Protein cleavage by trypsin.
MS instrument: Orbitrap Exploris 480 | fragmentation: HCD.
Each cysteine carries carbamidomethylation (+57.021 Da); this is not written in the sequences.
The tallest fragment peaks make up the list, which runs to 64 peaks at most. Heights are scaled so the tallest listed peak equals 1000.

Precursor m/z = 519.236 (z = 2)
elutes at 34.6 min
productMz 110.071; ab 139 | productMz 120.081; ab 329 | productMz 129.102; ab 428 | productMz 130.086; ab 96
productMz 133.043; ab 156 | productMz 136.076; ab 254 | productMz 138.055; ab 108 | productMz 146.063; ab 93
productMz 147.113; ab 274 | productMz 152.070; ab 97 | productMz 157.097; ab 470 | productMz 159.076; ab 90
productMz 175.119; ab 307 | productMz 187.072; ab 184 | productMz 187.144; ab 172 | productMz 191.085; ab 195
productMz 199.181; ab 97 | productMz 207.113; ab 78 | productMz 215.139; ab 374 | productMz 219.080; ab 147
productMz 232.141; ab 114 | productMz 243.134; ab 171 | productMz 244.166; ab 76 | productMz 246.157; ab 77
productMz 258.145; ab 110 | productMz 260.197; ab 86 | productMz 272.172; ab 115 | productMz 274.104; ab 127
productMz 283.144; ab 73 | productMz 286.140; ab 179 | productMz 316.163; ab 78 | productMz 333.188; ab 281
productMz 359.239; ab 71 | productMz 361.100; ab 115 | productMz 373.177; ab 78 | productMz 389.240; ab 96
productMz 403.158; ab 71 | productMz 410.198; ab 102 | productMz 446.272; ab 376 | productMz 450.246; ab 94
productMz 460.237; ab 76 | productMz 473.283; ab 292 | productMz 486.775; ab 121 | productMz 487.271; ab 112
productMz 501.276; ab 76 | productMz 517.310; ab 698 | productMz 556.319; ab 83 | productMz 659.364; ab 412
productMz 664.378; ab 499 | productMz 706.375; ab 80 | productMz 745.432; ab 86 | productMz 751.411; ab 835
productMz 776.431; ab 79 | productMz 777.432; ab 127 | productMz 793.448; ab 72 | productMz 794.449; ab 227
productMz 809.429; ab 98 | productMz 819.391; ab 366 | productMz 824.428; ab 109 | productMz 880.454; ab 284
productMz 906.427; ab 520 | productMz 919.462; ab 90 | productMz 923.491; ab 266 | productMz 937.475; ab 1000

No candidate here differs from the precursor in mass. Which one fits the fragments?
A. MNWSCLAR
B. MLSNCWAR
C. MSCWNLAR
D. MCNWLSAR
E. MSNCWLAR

C

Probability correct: 0.99
Fragment matches:
- 133.043: imm. C(cam)
- 175.119: y1
- 191.085: a2
- 219.080: b2
- 246.157: y2
- 359.239: y3
- 361.100: b3-H2O
- 410.198: y6 2+
- 473.283: y4
- 659.364: y5
- 819.391: y6
- 906.427: y7